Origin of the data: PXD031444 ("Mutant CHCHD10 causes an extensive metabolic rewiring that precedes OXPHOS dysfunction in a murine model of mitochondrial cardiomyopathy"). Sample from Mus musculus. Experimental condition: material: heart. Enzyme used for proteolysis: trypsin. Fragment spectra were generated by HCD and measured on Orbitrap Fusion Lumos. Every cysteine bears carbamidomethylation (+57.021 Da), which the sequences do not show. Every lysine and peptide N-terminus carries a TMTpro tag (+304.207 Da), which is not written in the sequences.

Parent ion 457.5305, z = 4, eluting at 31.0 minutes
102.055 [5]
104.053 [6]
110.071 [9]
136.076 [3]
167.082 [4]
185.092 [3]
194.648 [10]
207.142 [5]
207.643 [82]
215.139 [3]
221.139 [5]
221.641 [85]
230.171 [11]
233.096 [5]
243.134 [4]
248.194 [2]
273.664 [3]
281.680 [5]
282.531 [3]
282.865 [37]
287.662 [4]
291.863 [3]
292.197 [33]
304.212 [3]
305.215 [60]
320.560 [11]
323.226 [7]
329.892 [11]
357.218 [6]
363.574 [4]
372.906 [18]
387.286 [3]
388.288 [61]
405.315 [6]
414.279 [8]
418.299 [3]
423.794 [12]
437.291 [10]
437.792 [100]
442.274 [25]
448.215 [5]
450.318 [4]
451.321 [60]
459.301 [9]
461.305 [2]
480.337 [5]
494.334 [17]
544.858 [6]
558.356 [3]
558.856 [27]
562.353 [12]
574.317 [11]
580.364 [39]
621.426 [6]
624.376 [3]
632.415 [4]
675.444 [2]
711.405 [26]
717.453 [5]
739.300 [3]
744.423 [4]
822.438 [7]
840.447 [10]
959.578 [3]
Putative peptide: HKLEMEK 0.99
Modified residues: only the fixed ones | Calculated monoisotopic mass: 1826.0906 Da | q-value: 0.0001 | Protein: Nexilin (Nexn, Q7TPW1) | Location: 330-336 | Protein's organism: Mus musculus
Fragment matches: 451.32: y1+; 580.36: y2+; 711.41: y3+; 840.45: y4+; 442.27: b1+; 221.64: b1++; 437.79: b2++; 292.20: b2+++; 494.33: b3++; 329.89: b3+++; 558.86: b4++; 372.91: b4+++; 624.38: b5++; 562.35: y2-H2O+; 281.68: y2-H2O++; 822.44: y4-H2O+; 414.28: a1+; 215.14: LE-CO internal; 243.13: LE internal; 102.06: imm. E; 104.05: imm. M; 110.07: imm. H; 305.22: tag ion